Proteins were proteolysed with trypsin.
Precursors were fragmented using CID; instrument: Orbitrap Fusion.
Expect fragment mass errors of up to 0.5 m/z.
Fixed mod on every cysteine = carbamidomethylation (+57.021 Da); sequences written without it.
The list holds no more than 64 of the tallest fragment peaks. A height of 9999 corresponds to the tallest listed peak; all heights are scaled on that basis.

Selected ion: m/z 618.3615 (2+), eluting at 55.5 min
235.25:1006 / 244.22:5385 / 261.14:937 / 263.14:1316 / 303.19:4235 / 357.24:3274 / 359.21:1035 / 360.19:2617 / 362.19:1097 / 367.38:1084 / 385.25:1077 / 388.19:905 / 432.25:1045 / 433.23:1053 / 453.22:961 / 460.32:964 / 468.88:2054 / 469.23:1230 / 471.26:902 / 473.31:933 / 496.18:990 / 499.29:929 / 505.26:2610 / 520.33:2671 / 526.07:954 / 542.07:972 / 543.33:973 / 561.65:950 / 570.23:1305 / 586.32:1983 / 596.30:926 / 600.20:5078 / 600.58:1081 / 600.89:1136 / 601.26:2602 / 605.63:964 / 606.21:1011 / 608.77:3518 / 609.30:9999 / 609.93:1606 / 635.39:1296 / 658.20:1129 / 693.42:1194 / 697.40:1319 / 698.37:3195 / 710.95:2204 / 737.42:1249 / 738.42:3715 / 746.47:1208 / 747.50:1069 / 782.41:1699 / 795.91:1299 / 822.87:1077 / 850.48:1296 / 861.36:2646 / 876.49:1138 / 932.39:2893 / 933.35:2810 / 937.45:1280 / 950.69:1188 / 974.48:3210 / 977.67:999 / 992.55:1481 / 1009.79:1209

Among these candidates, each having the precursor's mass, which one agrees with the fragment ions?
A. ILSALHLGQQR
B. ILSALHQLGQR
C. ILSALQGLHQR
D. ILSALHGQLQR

Option B, ILSALHQLGQR.

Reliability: secure, 99%
Assignments: 303.19 is y2; 357.24 is a4; 360.19 is y3; 385.25 is b4; 473.31 is y4; 505.26 is y9²⁺; 609.30 is precursor-H2O²⁺; 635.39 is b6; 738.42 is y6; 876.49 is b8; 992.55 is y9-NH3